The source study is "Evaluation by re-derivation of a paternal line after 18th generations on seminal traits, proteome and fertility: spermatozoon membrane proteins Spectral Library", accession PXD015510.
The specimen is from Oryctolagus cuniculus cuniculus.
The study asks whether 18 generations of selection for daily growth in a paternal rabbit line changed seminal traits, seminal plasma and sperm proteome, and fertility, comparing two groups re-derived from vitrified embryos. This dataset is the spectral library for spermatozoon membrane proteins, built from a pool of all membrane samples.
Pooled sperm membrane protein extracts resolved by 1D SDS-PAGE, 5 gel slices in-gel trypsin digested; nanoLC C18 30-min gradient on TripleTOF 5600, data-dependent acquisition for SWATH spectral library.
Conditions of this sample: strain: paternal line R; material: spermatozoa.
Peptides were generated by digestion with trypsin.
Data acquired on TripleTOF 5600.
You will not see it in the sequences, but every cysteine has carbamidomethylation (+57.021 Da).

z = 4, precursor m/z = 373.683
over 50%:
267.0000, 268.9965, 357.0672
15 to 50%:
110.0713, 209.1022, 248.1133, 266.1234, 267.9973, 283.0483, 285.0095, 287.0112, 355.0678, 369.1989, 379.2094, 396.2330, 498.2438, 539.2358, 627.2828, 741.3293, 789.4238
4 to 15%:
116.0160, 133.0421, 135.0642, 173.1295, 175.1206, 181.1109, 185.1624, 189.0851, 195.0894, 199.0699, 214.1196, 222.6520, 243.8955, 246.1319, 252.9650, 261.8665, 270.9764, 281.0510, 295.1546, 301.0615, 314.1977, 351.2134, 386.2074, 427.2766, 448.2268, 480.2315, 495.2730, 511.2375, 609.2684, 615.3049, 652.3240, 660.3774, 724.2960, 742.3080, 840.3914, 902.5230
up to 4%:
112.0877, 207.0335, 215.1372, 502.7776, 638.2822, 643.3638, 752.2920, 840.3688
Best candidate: HAGLCIVNEEGHR
Chance of being right: 0.99
Other candidates: none close
Elemental formula: C61H98N22O20S | Monoisotopic mass: 1490.7048 Da | Share of listed intensity explained: 33% | Neutral mass: 1490.703 Da
Peaks accounted for: y1 +R at 175.1206, y3 +GH at 369.1989, y4 +E at 498.2438, y5 +E at 627.2828, y6 +N at 741.3293, y7 +V at 840.3914, b2 +HA at 209.1022, b3 +G at 266.1234, b4 +L at 379.2094, b5 +C at 539.2358, b6 +I at 652.3240, y2-NH3 at 295.1546, y4-H2O at 480.2315, y5-H2O at 609.2684, y6-NH3 at 724.2960, b3-H2O at 248.1133, a2 at 181.1109, a4 at 351.2134, immonium H at 110.0713, immonium R-NH3 at 112.0877, immonium C(cam) at 133.0421